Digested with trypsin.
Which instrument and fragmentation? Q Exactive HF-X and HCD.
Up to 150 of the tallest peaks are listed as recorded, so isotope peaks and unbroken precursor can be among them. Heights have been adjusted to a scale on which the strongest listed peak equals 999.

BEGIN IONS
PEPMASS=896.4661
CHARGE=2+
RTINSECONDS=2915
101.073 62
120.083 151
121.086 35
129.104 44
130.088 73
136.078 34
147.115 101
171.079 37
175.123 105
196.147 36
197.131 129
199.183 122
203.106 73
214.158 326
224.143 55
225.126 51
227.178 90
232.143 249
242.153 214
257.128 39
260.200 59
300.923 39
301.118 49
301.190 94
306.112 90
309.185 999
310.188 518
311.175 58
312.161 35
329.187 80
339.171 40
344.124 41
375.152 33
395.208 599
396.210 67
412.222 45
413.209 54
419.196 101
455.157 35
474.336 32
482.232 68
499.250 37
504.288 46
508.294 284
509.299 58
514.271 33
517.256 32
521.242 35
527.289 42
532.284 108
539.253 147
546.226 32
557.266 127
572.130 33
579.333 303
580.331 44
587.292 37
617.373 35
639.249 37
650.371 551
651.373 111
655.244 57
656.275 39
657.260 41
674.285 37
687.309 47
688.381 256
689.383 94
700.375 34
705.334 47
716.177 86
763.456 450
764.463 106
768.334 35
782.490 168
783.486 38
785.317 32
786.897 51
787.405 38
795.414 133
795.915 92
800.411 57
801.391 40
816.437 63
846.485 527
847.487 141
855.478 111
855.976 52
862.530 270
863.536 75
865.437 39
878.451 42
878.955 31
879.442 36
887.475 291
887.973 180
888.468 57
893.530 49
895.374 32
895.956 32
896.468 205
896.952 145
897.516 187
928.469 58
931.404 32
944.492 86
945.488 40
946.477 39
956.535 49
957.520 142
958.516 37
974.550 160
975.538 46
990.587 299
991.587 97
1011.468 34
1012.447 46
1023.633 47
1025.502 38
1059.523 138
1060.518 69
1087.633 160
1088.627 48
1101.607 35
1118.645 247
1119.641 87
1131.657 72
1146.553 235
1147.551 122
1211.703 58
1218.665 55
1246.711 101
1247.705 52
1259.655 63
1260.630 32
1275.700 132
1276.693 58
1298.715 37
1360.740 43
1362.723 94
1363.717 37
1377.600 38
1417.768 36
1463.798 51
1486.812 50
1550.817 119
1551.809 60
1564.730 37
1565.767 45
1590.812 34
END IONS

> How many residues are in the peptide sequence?
The peptide is 17 residues long.

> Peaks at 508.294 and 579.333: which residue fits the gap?
Delta = 71.039; match: alanine (A) (residue mass 71.037).

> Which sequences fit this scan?
TTGN[Deamidated]GNQQQVIAAIYGR, probability 98%

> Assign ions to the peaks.
imm(Q) 101.073 | imm(Y) 136.078 | y1 175.123 | b2 203.106 | y2 232.143 | int GN[Deamidated]GN 344.124 | b4 375.152 | y3 395.208 | y3 isotope 396.210 | y4 508.294 | y4 isotope 509.299 | b6 546.226 | y5 579.333 | y6 650.371 | y6 isotope 651.373 | b7-H2O 656.275 | b7-NH3 657.260 | b7 674.285 | y7 763.456 | y7 isotope 764.463 | b8-NH3 785.317 | y15-NH3(2+) 786.897 | y15-NH3(2+) isotope 787.405 | y15(2+) 795.414 | y15(2+) isotope 795.915 | y8 862.530 | y8 isotope 863.536 | p(2+) 896.468 | y9 990.587 | y9 isotope 991.587 | b10-H2O 1011.468 | b10-NH3 1012.447 | y10-NH3 1101.607 | y10 1118.645 | y10 isotope 1119.641 | y11 1246.711 | y11 isotope 1247.705 | y12 1360.740 | y13 1417.768

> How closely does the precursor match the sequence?
We calculate m/z 896.4528, so the error is +14.8 ppm.

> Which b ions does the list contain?
b2, b4, b6 and b7.

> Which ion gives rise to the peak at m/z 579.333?
The signal at m/z 579.333 corresponds to y5, namely the last 5 residues (AIYGR), charge 1+.

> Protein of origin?
DNA mismatch repair protein MutL (mutL, A0AB35FY58, Leuconostoc gelidum), residues 199 to 215; it is shared, with other genes numbering 1.